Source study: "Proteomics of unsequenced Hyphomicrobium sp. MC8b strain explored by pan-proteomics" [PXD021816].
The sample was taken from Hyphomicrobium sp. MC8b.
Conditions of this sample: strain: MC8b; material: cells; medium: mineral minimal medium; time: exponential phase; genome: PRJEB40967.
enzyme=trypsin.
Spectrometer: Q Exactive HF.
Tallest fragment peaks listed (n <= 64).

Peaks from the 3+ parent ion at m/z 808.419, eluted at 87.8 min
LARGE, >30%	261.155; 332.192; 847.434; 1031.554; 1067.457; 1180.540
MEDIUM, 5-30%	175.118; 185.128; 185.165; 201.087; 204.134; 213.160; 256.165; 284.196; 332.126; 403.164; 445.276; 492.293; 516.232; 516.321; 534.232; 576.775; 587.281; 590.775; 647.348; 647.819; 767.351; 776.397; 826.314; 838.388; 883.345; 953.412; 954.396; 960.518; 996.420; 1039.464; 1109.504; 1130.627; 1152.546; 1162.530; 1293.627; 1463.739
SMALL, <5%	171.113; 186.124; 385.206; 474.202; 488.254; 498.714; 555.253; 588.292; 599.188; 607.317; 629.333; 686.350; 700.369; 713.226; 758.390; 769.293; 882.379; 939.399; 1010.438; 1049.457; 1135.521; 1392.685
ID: ALAVHDC[Carbamidomethyl]ADGGLLVAIAEMALAGGK (toss-up); alternatively ALAVHDC[Carbamidomethyl]ADGGLIVAIAEMALAGGK (toss-up)
Measured neutral mass: 2422.235 Da
Assigned peaks (top candidate):
204.134 y2
261.155 y3
332.192 y4
445.276 y5
647.348 y7
776.397 y8
847.434 y9
960.518 y10
1031.554 y11
1130.627 y12
185.128 b2
256.165 b3
492.293 b5
607.317 b6
767.351 b7
838.388 b8
953.412 b9
1010.438 b10
1067.457 b11
534.232 b11²⁺
1180.540 b12
590.775 b12²⁺
1293.627 b13
1392.685 b14
1463.739 b15
186.124 y2-H2O
758.390 y8-H2O
1162.530 b12-H2O
1039.464 a11
1152.546 a12
171.113 internal AV
185.165 internal LV-CO
201.087 internal AE
213.160 internal LV
284.196 internal LAV
332.126 internal AEM
385.206 internal AIAE
403.164 internal AEMA